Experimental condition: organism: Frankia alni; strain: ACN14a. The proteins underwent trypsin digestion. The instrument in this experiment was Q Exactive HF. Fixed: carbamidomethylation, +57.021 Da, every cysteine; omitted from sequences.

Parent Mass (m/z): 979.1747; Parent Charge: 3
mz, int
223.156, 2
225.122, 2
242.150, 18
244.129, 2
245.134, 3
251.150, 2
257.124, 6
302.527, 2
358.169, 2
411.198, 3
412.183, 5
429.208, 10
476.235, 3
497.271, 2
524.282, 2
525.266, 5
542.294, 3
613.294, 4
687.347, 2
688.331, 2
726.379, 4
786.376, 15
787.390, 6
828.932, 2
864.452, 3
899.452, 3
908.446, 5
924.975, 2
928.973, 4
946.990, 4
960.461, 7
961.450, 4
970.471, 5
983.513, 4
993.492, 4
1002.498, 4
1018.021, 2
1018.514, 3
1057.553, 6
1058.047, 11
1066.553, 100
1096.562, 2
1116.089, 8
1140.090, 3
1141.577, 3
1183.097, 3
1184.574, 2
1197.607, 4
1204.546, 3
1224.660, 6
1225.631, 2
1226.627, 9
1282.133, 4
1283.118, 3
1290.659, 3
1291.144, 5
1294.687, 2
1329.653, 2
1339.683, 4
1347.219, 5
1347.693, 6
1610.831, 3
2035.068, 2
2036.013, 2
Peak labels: y4 at 476.235 | y5 at 613.294 | y6 at 726.379 | y9 at 983.513 | y11 at 1224.660 | y12 at 1339.683 | y15 at 1610.831 | y19 at 2035.068 | y19²⁺ at 1018.021 | y20²⁺ at 1066.553 | y21²⁺ at 1116.089 | b3 at 244.129 | b4 at 358.169 | b5 at 429.208 | b6 at 542.294 | b12 at 1197.607 | y17-H2O²⁺ at 924.975 | y20-H2O²⁺ at 1057.553 | y20-NH3²⁺ at 1058.047 | b5-H2O at 411.198 | b5-NH3 at 412.183 | b6-H2O at 524.282 | b6-NH3 at 525.266 | b7-H2O at 687.347 | b7-NH3 at 688.331 | b8-NH3 at 787.390 | LH-CO internal at 223.156 | LQ internal at 242.150 | LH internal at 251.150 | QQ internal at 257.124 | y19²⁺ iso1 at 1018.514
Candidate sequences:
1. TAANAIYVPPAQQGTIDLQSGILHAEEK	very likely
Chemical formula: C129H207N35O43
Calculated mass: 2934.5087 Da
Intensity explained: 65%
Bonds covered: 15 of 27
Measured neutral mass: 2934.502 Da